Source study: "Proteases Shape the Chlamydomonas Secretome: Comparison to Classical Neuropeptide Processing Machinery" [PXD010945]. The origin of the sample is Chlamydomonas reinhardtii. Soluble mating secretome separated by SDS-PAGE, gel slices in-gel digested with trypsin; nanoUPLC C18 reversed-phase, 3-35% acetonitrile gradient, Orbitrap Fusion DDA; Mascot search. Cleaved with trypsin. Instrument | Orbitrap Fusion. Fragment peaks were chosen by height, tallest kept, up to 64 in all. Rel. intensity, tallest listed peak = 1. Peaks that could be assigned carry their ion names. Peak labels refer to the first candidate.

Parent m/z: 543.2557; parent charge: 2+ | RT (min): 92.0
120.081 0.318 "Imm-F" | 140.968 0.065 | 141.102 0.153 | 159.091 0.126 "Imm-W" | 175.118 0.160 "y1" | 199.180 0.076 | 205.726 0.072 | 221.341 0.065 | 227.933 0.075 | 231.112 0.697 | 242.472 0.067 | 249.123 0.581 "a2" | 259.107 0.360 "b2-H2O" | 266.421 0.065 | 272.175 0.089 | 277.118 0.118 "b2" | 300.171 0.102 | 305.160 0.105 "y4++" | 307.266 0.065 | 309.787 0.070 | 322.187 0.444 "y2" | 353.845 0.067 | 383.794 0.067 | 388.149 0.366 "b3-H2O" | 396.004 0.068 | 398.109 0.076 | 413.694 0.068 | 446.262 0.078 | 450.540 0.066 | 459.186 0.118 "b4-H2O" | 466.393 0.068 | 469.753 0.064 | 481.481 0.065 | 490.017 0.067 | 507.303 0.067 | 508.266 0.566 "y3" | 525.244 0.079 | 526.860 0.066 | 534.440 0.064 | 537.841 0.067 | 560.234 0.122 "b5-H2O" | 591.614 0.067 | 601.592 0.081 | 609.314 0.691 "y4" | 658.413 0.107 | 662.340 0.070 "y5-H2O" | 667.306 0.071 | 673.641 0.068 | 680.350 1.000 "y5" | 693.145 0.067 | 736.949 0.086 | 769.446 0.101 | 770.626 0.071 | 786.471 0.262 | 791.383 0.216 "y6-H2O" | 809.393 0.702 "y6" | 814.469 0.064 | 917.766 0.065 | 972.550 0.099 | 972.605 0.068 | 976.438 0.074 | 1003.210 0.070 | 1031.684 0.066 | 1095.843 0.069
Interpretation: EFEATWFR, 99%
PTMs: none | Calculated monoisotopic mass: 1084.4978 Da | Mass error: -0.9 ppm | Bonds covered: 6 of 7 | Species: Chlamydomonas reinhardtii | Measured neutral mass: 1084.497 Da | Residues whose order the peaks leave open: E1-F2